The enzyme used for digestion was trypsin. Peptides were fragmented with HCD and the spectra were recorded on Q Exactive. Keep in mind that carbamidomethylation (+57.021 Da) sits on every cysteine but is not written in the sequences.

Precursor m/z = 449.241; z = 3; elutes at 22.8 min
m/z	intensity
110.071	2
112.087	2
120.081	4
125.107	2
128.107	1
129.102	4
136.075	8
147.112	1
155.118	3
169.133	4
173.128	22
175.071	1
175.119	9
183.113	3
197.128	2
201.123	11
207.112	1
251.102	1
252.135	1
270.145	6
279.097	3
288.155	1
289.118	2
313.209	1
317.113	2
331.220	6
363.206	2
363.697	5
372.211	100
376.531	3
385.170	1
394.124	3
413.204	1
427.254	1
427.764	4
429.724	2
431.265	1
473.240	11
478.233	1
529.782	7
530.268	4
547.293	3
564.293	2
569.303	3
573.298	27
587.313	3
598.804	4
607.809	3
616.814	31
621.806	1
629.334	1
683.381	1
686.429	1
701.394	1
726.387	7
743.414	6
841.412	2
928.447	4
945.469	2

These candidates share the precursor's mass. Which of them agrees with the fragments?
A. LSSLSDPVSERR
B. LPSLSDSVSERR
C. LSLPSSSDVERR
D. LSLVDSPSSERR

A, sequence LSSLSDPVSERR.

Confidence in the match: almost certain
Peak annotations:
175.12 → y1+
331.22 → y2+
547.29 → y4+
743.41 → y6+
372.21 → y6++
429.72 → y7++
945.47 → y8+
473.24 → y8++
529.78 → y9++
573.30 → y10++
616.81 → y11++
201.12 → b2+
288.16 → b3+
313.21 → y2-H2O+
530.27 → y4-NH3+
629.33 → y5-NH3+
726.39 → y6-NH3+
363.21 → y6-H2O++
363.70 → y6-NH3++
841.41 → y7-NH3+
928.45 → y8-NH3+
564.29 → y10-H2O++
607.81 → y11-H2O++
183.11 → b2-H2O+
270.15 → b3-H2O+
173.13 → a2+
169.13 → PV-CO internal
175.07 → SS internal
197.13 → PV internal
413.20 → LSDP internal
569.30 → PVSER internal
112.09 → imm. R-NH3